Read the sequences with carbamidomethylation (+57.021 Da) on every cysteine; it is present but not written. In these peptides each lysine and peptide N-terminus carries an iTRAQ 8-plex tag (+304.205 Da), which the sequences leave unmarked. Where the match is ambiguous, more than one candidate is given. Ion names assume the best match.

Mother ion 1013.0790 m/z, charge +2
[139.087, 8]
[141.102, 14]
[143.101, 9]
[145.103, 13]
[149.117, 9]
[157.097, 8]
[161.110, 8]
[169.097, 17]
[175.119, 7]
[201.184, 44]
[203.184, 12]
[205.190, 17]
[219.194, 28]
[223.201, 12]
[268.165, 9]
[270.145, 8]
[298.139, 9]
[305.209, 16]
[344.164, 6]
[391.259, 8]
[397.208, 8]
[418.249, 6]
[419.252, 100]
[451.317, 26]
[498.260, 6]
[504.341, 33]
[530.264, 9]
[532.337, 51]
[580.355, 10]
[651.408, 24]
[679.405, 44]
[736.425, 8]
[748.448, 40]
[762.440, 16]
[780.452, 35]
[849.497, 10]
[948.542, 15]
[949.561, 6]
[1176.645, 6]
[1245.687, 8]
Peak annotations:
451.317,y_1
580.355,y_2
748.448,y_4
849.497,y_5
1245.687,y_9
419.252,b_1
532.337,b_2
679.405,b_3
780.452,b_4
948.542,b_6
1176.645,b_8
762.440,b_4-H2O
391.259,a_1
504.341,a_2
141.102,internal PA-CO
169.097,internal PA
268.165,internal PAV
270.145,internal TPA
298.139,internal PAE
397.208,internal PAVE
305.209,cleaved tag
Peptide call: NLFTPAVETPAEK
Chance of being right: 99%
Mods: only the fixed ones
Monoisotopic mass: 2024.1404 Da
Precursor error: +1.5 ppm
Matched intensity: 67%
Cleavages seen: 9 of 12
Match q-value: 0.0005
Taxon: Phaeodactylum tricornutum
Neutral mass: 2024.143 Da
Order not fixed by the main ion series: P5-A6, V7-E8, P10-A11

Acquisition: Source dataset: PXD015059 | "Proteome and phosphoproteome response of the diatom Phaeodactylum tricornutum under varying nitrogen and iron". Sampled organism(s): Phaeodactylum tricornutum. Recorded for this sample: material: cells. Cleaved with trypsin. Data acquired on LTQ Orbitrap Velos.